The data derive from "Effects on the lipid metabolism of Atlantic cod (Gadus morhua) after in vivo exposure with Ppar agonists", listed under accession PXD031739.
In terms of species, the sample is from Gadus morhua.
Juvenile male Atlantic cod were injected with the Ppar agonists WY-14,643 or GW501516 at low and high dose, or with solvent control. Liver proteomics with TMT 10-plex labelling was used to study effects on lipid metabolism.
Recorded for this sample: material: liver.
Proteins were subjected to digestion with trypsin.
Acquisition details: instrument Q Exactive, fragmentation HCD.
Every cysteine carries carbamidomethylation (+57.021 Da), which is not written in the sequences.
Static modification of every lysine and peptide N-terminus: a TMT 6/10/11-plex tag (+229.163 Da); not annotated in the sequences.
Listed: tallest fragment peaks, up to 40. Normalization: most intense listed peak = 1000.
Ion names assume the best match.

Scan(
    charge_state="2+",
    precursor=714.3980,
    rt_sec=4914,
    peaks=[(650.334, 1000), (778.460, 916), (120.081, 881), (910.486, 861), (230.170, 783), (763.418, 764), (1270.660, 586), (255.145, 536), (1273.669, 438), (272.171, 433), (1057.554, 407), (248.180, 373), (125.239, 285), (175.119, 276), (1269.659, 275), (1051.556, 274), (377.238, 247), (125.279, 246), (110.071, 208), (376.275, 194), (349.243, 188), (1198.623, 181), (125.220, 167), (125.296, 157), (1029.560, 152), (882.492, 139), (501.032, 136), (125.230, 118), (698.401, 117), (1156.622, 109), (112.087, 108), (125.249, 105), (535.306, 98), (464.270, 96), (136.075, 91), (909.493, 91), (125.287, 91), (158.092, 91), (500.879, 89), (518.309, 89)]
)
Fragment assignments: 650.334 [b4], 778.460 [y6], 120.081 [imm. F], 910.486 [b6], 230.170 [whole tag], 763.418 [b5], 255.145 [y2-NH3], 272.171 [y2], 1057.554 [b7], 175.119 [y1], 1051.556 [y9], 377.238 [b1], 349.243 [a1], 1029.560 [a7], 882.492 [a6], 1156.622 [b8], 112.087 [imm. R-NH3], 535.306 [b3], 464.270 [b2], 158.092 [y1-NH3], 518.309 [y4]
Proposed peptide: FSADLFFVPR (very strong, 99%)
PTMs: only the fixed ones; Calculated mass: 1426.7812 Da; Precursor error: +0.2 ppm; Cleavages seen: 9 of 9; Source protein: Protein archease (zbtb8os, A0A8C4ZDF3)